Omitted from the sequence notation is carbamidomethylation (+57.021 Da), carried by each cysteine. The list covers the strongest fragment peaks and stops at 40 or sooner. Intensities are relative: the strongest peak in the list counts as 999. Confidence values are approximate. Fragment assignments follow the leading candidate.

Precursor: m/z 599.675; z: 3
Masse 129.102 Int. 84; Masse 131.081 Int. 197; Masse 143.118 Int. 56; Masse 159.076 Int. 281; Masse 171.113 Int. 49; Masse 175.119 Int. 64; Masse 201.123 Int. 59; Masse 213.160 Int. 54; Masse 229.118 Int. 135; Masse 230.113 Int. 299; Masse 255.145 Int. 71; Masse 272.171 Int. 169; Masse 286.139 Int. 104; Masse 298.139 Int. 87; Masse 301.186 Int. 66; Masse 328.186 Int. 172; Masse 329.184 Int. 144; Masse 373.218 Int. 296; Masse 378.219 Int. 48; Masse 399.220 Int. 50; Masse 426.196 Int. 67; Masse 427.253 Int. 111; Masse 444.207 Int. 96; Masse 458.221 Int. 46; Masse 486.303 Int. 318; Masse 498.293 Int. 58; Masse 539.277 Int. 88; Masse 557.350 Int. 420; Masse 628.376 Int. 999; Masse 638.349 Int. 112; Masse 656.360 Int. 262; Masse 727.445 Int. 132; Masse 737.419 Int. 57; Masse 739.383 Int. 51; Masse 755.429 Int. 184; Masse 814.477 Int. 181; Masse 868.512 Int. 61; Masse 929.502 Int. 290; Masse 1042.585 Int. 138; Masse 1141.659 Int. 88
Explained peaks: 628.376 = y6, 486.303 = y4, 230.113 = b3, 373.218 = y3, 929.502 = y9, 159.076 = b2, 656.360 = b7, 131.081 = a2, 755.429 = b8, 814.477 = y8, 328.186 = internal VDI, 272.171 = y2, 329.184 = b4, 1042.585 = y10, 229.118 = internal DI, 727.445 = y7, 638.349 = b7-H2O, 427.253 = internal VDIV, 286.139 = internal AVD, 444.207 = b5, 1141.659 = y11, 539.277 = b6-H2O, 255.145 = y2-NH3, 426.196 = b5-H2O, 301.186 = a4, 175.119 = y1, 868.512 = b9, 201.123 = internal DI-CO, 737.419 = b8-H2O, 143.118 = internal AV-CO, 213.160 = internal IV, 171.113 = internal AV
Suggested sequence: SAAVDIVVIDSVAALTPR
Reliability: 99%
PTMs: none | Theoretical neutral mass: 1796.0044 Da | Intensity explained: 86% | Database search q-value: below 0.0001 | Measured neutral mass: 1796.003 Da

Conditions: The proteins had been digested by trypsin. The instrument in this experiment was Q Exactive; ions were fragmented by HCD.